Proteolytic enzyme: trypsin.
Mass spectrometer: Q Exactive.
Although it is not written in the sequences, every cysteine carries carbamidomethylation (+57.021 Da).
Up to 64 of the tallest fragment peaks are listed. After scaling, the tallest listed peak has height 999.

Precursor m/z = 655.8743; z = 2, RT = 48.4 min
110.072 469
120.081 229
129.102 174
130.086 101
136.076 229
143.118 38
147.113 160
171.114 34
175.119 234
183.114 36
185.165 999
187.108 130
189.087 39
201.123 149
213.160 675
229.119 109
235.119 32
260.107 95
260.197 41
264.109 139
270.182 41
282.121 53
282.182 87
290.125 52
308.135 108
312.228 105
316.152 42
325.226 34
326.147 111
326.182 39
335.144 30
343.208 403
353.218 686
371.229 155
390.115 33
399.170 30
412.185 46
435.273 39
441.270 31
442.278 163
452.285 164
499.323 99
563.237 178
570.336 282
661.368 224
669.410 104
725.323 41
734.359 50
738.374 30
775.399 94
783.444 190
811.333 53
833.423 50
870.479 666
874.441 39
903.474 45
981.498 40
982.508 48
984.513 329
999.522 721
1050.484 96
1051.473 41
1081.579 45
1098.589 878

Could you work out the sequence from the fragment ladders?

Precursor m/z = 655.8743, charge = 2+, neutral mass = 1309.734 Da.

From a start of water plus a proton (19.018), the y ions read from the C-terminal end:
y1 175.119: +156.101 = R
y3 343.208: +168.089 = a gap that fits A + P (order open)
y4 442.278: +99.070 = V
y5 570.336: +128.058 = Q
y6 669.410: +99.074 = V
y7 783.444: +114.034 = N
y8 870.479: +87.035 = S
y9 999.522: +129.043 = E
y10 1098.589: +99.067 = V
MH+ exceeds the last y ion by 212.15, corresponding to a gap that fits L/I + V (order open)

Reading from the N-terminal end, the b series starts at a proton (1.007):
b2 213.160: +212.153 = a gap that fits L/I + V (order open)
b3 312.228: +99.068 = V
b4 441.270: +129.042 = E

That gives [212.153 Da]VESNVQV[168.089 Da]R; these steps do not settle the rest.

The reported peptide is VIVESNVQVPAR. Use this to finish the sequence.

212.153 Da is VI, whose residues add up to 212.152.
168.089 Da is PA, whose residues add up to 168.090.
The whole peptide comes to 1309.735 Da, against 1309.734 measured.

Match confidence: 0.99
Identified fragments:
ion	m/z
y1	175.119
a2	185.165
internal VE-CO	201.123
b2	213.160
internal VE	229.119
b3	312.228
internal VES	316.152
y3-NH3	326.182
y3	343.208
b4	441.270
y4	442.278
y5	570.336
y6	669.410
y7	783.444
y8	870.479
y9	999.522
y10	1098.589
Likely also present: STHPDWSPAAIK/2 at m/z 655.33, with y1 147.113, b2 189.087, y2 260.197, b3 326.147, y5 499.323, b7 811.333, y9 984.513